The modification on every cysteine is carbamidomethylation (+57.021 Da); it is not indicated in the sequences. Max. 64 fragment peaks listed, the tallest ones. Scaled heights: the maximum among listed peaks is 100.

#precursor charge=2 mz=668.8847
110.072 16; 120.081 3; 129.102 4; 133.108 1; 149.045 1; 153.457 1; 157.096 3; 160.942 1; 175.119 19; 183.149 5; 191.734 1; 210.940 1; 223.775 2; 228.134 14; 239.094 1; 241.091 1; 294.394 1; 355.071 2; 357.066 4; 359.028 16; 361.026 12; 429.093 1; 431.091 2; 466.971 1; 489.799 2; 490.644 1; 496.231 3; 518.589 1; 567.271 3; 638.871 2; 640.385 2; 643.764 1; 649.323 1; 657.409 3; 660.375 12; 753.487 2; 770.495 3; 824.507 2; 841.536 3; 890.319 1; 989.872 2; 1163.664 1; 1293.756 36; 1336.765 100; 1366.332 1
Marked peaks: y1 +R 175.12, y6 657.41, y7 +I 770.50, y8 +A 841.54, y9++ +H 489.80, b1 +(+43.01)-L 157.10, b2 +A 228.13, b4 +MH 496.23, b5 +A 567.27, y6-NH3 640.39, y7-NH3 753.49, y8-NH3 824.51, y11-NH3 1163.66, a1 129.10, precursor-NH3++ 660.38, precursor 1336.77, imm. H 110.07
Candidate: (+43.01)-LAMHAIAAAIRR, probability 90%
Modified residues: carbamylation on the N-terminus | Elemental formula: C57H101N21O14S | Calculated monoisotopic mass: 1335.7558 Da | Mass error: -0.7 ppm | Explained intensity: 65% | Bonds covered: 7 of 11 | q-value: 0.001 | From protein: Proteasome subunit beta (psmB2, A0A060HI51) | Location: 175-186 | Protein's organism: Nitrososphaera viennensis | Residues the ladder does not order: A7-R11

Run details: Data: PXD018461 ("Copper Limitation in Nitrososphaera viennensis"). Material from Nitrososphaera viennensis EN76 was analysed. Conditions of this sample: strain: EN76; material: cells; treatment: copper limitation (TETA chelator); time: 13 days; extract: TRIzol protein extract. The proteins underwent trypsin digestion. Spectrometer: Q Exactive Plus. Fragments with a clear isotope pattern were recalculated as singly charged ions.